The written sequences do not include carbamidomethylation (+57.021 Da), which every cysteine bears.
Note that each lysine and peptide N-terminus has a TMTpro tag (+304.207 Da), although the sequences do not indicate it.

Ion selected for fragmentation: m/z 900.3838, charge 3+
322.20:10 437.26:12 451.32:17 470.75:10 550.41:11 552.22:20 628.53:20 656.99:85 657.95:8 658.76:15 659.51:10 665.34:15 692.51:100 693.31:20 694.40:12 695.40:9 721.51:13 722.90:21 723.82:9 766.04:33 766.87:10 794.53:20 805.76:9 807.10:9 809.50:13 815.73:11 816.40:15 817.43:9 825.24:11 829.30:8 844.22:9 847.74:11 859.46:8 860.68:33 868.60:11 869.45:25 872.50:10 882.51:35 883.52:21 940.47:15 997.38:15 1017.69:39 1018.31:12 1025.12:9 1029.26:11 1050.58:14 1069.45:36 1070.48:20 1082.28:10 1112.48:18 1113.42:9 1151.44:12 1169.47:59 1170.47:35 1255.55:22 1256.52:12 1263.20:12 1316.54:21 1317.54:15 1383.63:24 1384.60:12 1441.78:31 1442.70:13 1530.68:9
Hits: {"MCVNMEWGAFGDN[Deamidated]GCLDDFR": 0.95}
Modified residues: deamidation on N13; Theoretical neutral mass: 2698.1245 Da; Precursor error: +1.9 ppm; Explained intensity: 66%; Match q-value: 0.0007; Protein match: Hexokinase-2 (HK2, P52789); Organism: Homo sapiens; Measured neutral mass: 2698.130 Da; Order taken from the database: M1-N4
Fragment annotation:
322.20 10 y2
437.26 12 y3
451.32 17 unassigned
470.75 10 unassigned
550.41 11 unassigned
552.22 20 y4
628.53 20 unassigned
656.99 85 b8(2+)
657.95 8 unassigned
658.76 15 y11(2+)
659.51 10 unassigned
665.34 15 y5
692.51 100 b9(2+)
693.31 20 unassigned
694.40 12 unassigned
695.40 9 unassigned
721.51 13 unassigned
722.90 21 y13(2+)
723.82 9 unassigned
766.04 33 b10(2+)
766.87 10 unassigned
794.53 20 b11(2+)
805.76 9 unassigned
807.10 9 unassigned
809.50 13 b4
815.73 11 y14(2+)
816.40 15 unassigned
817.43 9 unassigned
825.24 11 y6
829.30 8 unassigned
844.22 9 unassigned
847.74 11 unassigned
859.46 8 unassigned
860.68 33 unassigned
868.60 11 unassigned
869.45 25 unassigned
872.50 10 unassigned
882.51 35 y7
883.52 21 y7 isotope
940.47 15 b5
997.38 15 y8
1017.69 39 b15(2+)
1018.31 12 unassigned
1025.12 9 unassigned
1029.26 11 unassigned
1050.58 14 unassigned
1069.45 36 b6
1070.48 20 b6 isotope
1082.28 10 unassigned
1112.48 18 y9
1113.42 9 y9 isotope
1151.44 12 y10-18
1169.47 59 y10
1170.47 35 y10 isotope
1255.55 22 b7
1256.52 12 b7 isotope
1263.20 12 b19(2+)
1316.54 21 y11
1317.54 15 y11 isotope
1383.63 24 b9
1384.60 12 b9 isotope
1441.78 31 unassigned
1442.70 13 unassigned
1530.68 9 b10

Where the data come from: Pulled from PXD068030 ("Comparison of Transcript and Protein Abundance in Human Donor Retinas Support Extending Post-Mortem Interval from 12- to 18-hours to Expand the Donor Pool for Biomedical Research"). Origin (species): Homo sapiens. The protease here was trypsin. Spectra from Orbitrap Eclipse, fragmentation method CID. MS2 resolution: low (0.5 m/z tolerance).